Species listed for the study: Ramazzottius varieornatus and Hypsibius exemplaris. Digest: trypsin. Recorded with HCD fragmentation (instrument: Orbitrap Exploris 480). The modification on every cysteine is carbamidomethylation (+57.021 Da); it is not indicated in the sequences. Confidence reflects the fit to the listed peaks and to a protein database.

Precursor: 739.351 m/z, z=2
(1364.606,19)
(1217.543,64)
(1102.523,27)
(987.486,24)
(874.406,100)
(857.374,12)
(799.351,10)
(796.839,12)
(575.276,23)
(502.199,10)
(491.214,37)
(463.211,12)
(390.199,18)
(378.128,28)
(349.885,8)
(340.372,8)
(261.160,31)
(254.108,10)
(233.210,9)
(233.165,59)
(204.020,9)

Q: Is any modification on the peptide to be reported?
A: The answer is no.

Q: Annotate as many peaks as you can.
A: 233.165 = a2, 261.160 = b2, 378.128 = internal FDD, 390.199 = y4, 491.214 = b4, 575.276 = y6, 857.374 = y9-NH3, 874.406 = y9, 987.486 = y10, 1102.523 = y11, 1217.543 = y12, 1364.606 = y13

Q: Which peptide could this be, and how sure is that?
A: IFDDIGNQGQGGEK, secure, 99%

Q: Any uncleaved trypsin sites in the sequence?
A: No missed cleavages.

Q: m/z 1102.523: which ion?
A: m/z 1102.523 = y11; the last 11 residues (DIGNQGQGGEK), charge 1+.

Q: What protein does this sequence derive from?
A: V-type proton ATPase subunit (BV898_14287, A0A1W0W8B5, Hypsibius exemplaris), residues 281 to 294.